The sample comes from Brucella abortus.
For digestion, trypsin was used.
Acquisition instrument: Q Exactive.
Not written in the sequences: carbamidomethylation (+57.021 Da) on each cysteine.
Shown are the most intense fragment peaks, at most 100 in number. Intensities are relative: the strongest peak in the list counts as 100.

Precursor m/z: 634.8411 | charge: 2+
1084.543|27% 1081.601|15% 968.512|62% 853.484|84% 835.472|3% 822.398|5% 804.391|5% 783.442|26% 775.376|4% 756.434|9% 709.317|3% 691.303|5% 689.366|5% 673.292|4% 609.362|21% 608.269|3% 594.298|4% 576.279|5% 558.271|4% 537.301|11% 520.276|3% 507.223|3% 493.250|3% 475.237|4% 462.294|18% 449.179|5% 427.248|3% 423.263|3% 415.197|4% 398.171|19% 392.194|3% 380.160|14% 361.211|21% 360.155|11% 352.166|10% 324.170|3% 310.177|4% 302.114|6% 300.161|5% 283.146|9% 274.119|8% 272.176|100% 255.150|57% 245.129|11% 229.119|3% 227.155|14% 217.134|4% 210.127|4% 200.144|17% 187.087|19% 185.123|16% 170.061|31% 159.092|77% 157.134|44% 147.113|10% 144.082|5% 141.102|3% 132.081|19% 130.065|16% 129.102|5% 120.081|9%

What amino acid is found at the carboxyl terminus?
That is lysine (K).

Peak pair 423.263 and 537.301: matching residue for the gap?
A residue mass of 114.043, that of asparagine (N), matches the observed gap of 114.038.

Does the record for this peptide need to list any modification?
None.

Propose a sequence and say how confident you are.
ALDWFVNLYK (90%)

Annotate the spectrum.
| m/z | ion |
|---|---|
| 120.081 | imm(F) |
| 129.102 | y1-18 |
| 147.113 | y1 |
| 157.134 | a2 |
| 159.092 | imm(W) |
| 310.177 | y2 |
| 423.263 | y3 |
| 449.179 | DWF internal |
| 520.276 | y4-17 |
| 537.301 | y4 |
| 783.442 | y6 |
| 1084.543 | y8 |
Apparently also in the isolation window: WIDPFFTTLK, charge 2, m/z 634.34; its peaks: b3 415.197, y4 462.294, y5 609.362, y6 756.434, y7 853.484, y8 968.512, y9 1081.601